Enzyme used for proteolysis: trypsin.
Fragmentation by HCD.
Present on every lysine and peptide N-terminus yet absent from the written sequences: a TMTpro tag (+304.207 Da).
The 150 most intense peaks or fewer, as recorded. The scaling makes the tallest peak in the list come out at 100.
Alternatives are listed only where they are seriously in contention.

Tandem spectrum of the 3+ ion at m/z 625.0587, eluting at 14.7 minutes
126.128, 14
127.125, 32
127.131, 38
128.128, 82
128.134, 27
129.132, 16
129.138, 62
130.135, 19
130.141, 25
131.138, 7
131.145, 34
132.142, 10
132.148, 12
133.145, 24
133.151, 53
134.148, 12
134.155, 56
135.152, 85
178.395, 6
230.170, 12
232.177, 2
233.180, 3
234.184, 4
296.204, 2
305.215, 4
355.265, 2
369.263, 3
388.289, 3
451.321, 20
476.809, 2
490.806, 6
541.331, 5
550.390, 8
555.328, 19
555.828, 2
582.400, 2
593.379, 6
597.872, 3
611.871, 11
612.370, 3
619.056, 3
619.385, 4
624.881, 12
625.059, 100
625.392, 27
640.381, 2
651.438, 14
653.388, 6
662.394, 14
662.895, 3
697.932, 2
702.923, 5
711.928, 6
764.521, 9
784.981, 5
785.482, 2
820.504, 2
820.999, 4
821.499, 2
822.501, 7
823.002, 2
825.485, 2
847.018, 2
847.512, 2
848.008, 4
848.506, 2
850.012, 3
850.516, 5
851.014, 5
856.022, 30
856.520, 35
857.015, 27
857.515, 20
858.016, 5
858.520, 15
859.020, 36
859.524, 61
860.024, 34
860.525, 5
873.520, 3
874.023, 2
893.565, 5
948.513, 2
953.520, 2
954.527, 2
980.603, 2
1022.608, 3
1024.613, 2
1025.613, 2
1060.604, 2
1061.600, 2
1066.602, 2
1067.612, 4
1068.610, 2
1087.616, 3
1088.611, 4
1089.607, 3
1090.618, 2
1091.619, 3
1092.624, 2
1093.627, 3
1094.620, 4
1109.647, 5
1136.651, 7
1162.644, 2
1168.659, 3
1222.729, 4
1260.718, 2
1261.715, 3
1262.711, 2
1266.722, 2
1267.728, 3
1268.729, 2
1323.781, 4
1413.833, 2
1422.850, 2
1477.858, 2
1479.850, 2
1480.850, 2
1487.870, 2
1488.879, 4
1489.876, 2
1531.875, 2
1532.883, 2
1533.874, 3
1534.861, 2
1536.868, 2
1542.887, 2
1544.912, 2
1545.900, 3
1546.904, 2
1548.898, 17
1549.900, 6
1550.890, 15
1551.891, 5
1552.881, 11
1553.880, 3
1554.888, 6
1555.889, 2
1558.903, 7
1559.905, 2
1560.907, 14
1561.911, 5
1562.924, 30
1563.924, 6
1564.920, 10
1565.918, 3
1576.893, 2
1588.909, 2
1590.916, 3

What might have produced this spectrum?
1. KNEELTVK (almost certain, 99%)

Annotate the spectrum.
- reporter ion, 126.13
- reporter ion, 127.13
- reporter ion, 127.13
- reporter ion, 128.13
- reporter ion, 128.13
- reporter ion, 129.13
- reporter ion, 129.14
- reporter ion, 130.14
- reporter ion, 130.14
- reporter ion, 131.14
- reporter ion, 131.15
- reporter ion, 132.14
- reporter ion, 132.15
- reporter ion, 133.15
- reporter ion, 133.15
- reporter ion, 134.15
- reporter ion, 134.16
- reporter ion, 135.15
- whole tag, 305.22
- b1^2, 369.26
- y1, 451.32
- b3^2, 490.81
- y2, 550.39
- b4^2, 555.33
- b4^2 M+1, 555.83
- b5^2, 611.87
- b5^2 M+1, 612.37
- precursor-H2O^3, 619.06
- precursor-NH3^3, 619.39
- precursor^3, 625.06
- precursor^3 M+1, 625.39
- y3, 651.44
- b6-H2O^2, 653.39
- b6^2, 662.39
- b6^2 M+1, 662.90
- b7-H2O^2, 702.92
- b7^2, 711.93
- y4, 764.52
- y5, 893.57
- b3, 980.60
- y6, 1022.61
- b4, 1109.65
- y7, 1136.65
- b5, 1222.73
- b6, 1323.78
- b7, 1422.85